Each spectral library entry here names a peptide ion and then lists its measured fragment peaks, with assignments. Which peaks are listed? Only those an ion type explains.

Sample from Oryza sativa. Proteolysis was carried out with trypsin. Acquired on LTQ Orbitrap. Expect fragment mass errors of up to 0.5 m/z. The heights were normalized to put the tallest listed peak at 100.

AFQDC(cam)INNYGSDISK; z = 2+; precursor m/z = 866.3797
347.15, 9 <y3 or b3>
462.16, 15 <y4 or b4>
549.23, 13 <y5>
588.14, 6 <y6-H2O>
604.97, 3 <b5-NH3>
606.24, 53 <y6>
607.30, 4 <y6 iso1>
622.34, 4 <b5>
707.26, 3 <a6>
717.05, 4 <b6-H2O>
735.14, 25 <b6>
736.25, 5 <b6 iso1>
748.29, 30 <y13-H2O^2>
757.39, 51 <y13^2>
769.36, 54 <y7>
830.92, 11 <y14^2>
849.00, 67 <b7>
883.32, 19 <y8>
946.28, 16 <b8-NH3>
963.24, 17 <b8>
980.46, 9 <y9-NH3>
997.38, 100 <y9>
1108.35, 13 <b9-H2O>
1109.45, 29 <b9-NH3>
1110.52, 36 <y10>
1166.18, 9 <b10-NH3>
1270.31, 53 <y11 or b11>
1385.49, 58 <y12>
1481.44, 16 <b13-NH3>
1496.65, 4 <y13-NH3>
1498.31, 32 <b13>
1499.28, 4 <b13 iso1>
1513.44, 5 <y13>
1568.48, 9 <b14-NH3>
1585.34, 15 <b14>
1586.23, 5 <b14 iso1>
Chance of being right: 99%

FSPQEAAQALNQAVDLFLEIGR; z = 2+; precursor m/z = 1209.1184
474.35, 10 <y4>
587.49, 24 <y5>
731.13, 5 <b7>
734.38, 31 <y6>
847.42, 15 <y7>
859.60, 10 <b8>
930.16, 18 <b9>
962.47, 43 <y8>
963.49, 7 <y8 iso1>
1026.32, 5 <b10-NH3>
1043.48, 24 <b10>
1061.44, 14 <y9>
1092.12, 100 <y20^2>
1132.71, 28 <y10>
1133.84, 7 <y10 iso1>
1157.28, 14 <b11>
1260.68, 22 <y11>
1268.46, 6 <b12-NH3>
1285.40, 12 <b12>
1374.63, 60 <y12>
1375.63, 17 <y12 iso1>
1438.52, 15 <b14-NH3>
1455.80, 15 <b14>
1469.89, 4 <y13-H2O>
1487.73, 45 <y13>
1488.71, 6 <y13 iso1>
1558.92, 40 <y14>
1559.80, 14 <y14 iso1>
1570.56, 8 <b15>
1665.83, 7 <b16-H2O>
1683.62, 25 <b16>
1684.55, 11 <b16 iso1>
1686.91, 21 <y15>
1812.84, 8 <b17-H2O>
Chance of being right: 99%

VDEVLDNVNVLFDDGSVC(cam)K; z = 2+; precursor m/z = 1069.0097
665.18, 11 <y6>
768.38, 15 <b7-NH3>
780.30, 70 <y7>
867.44, 15 <b8-NH3>
884.40, 21 <b8>
885.49, 6 <b8 iso1>
927.33, 84 <y8>
928.29, 8 <y8 iso1>
1040.48, 83 <y9>
1041.39, 25 <y9 iso1>
1080.40, 11 <b10-NH3>
1097.45, 30 <b10>
1139.59, 20 <y10>
1210.59, 25 <b11>
1211.50, 8 <b11 iso1>
1253.52, 100 <y11>
1254.33, 17 <y11 iso1>
1340.53, 16 <b12-NH3>
1352.54, 20 <y12>
1357.52, 20 <b12>
1466.61, 19 <y13>
1467.57, 6 <y13 iso1>
1472.52, 13 <b13>
1581.70, 28 <y14>
1582.53, 6 <y14 iso1>
1694.75, 12 <y15>
1713.65, 7 <b16-H2O>
Chance of being right: 99%

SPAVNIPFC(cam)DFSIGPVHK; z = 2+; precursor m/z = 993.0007
520.27, 3 <y5-NH3>
537.30, 11 <y5>
538.34, 3 <y5 iso1>
554.26, 6 <a6>
564.37, 9 <b6-H2O>
565.33, 21 <b6-NH3>
566.30, 6 <b6-NH3 iso1>
582.31, 25 <b6>
583.50, 6 <b6 iso1>
650.34, 4 <y6>
865.62, 18 <y15^2>
884.42, 13 <y8>
885.51, 4 <y8 iso1>
901.13, 7 <y16^2>
1101.40, 7 <b10>
1102.37, 4 <b10 iso1>
1159.58, 4 <y10>
1160.66, 2 <y10 iso1>
1335.47, 2 <b12>
1385.77, 7 <y12-H2O>
1386.70, 11 <y12-NH3>
1403.56, 99 <y12>
1404.63, 100 <y12 iso1>
1430.58, 3 <b13-H2O>
1448.63, 5 <b13>
1449.79, 3 <b13 iso1>
1505.71, 4 <b14>
1516.64, 7 <y13>
1517.71, 6 <y13 iso1>
1613.81, 3 <y14-NH3>
Chance of being right: 99%

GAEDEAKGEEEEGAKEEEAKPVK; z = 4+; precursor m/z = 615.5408
343.26, 2 <y3>
584.41, 8 <y11-H2O^2>
593.38, 17 <y11^2>
658.13, 11 <y12^2>
690.73, 13 <y19-H2O^3 or y19-NH3^3>
696.70, 13 <y19^3>
722.45, 3 <y13^2>
735.07, 80 <y20^3>
766.13, 11 <b15^2>
772.06, 47 <b22^3>
778.10, 100 <y21^3 or y14-H2O^2>
787.09, 5 <y14^2>
830.55, 3 <b16^2>
879.99, 5 <y16^2>
887.45, 4 <b9>
888.46, 2 <b9 iso1>
959.49, 4 <b18^2>
1016.40, 3 <b10>
1145.60, 2 <b11>
Chance of being right: 99%